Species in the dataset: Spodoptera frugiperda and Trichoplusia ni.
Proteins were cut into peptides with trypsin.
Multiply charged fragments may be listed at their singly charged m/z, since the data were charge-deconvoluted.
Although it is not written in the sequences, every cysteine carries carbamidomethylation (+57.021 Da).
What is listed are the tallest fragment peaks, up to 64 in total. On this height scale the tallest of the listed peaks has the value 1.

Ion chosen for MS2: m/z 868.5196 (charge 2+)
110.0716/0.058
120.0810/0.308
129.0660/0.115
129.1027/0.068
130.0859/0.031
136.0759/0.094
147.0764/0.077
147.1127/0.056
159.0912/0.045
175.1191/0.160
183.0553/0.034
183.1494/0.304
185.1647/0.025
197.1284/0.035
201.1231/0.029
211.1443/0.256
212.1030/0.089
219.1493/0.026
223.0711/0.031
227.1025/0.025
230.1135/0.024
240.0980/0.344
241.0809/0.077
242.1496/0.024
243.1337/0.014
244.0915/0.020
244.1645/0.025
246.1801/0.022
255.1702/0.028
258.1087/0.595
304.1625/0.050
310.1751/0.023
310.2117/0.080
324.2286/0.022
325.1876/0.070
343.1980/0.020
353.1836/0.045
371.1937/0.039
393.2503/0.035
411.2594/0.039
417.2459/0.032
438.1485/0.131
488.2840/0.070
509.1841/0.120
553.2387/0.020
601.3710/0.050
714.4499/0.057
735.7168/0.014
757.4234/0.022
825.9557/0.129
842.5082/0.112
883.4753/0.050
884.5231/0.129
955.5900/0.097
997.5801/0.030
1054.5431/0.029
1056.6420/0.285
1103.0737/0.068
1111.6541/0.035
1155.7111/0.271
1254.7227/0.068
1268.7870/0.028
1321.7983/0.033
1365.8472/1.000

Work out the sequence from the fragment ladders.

Since the precursor at m/z 868.5196 has charge 2+, its neutral mass is 1735.025 Da.

For the y series, read from the C-terminus and start from water plus a proton (19.018):
y1 175.1191: +156.1013 = R
y2 304.1625: +129.0434 = E
y3 417.2459: +113.0834 = L/I
y4 488.2840: +71.0381 = A
y5 601.3710: +113.0870 = L/I
y6 714.4499: +113.0789 = L/I
y7 842.5082: +128.0583 = Q
y8 955.5900: +113.0818 = L/I
y9 1056.6420: +101.0520 = T
y10 1155.7111: +99.0691 = V
y11 1268.7870: +113.0759 = L/I
y12 1365.8472: +97.0602 = P
Taking the last y ion from MH+ leaves 370.18 = residues not identified by this step

From the N-terminus, the b series, with one proton (1.007) as its origin:
b2 258.1087: +257.1014 = possibly A + W, or C(+57.02) + P, or E + Q (order not shown)
b3 371.1937: +113.0850 = L/I

Putting the steps together: [257.1014 Da]LPLVTLQLLALER. This is not a full sequence. L is written for L/I.

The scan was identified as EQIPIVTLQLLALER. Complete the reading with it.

Gap 257.1014 -> EQ (257.101)
Whole peptide: calculated 1735.024 Da, measured 1735.025.

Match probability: 99%
Fragment annotation:
175.1191 → y1
183.1494 → int IP-28
201.1231 → int VT
211.1443 → int IP
230.1135 → a2
240.0980 → b2-18
241.0809 → b2-17
242.1496 → int QI
243.1337 → int LE
258.1087 → b2
304.1625 → y2
310.2117 → int PIV
324.2286 → int IPI
343.1980 → a3
353.1836 → b3-18
371.1937 → b3
411.2594 → int PIVT
417.2459 → y3
488.2840 → y4
601.3710 → y5
714.4499 → y6
842.5082 → y7
955.5900 → y8
1056.6420 → y9
1155.7111 → y10
1268.7870 → y11
1365.8472 → y12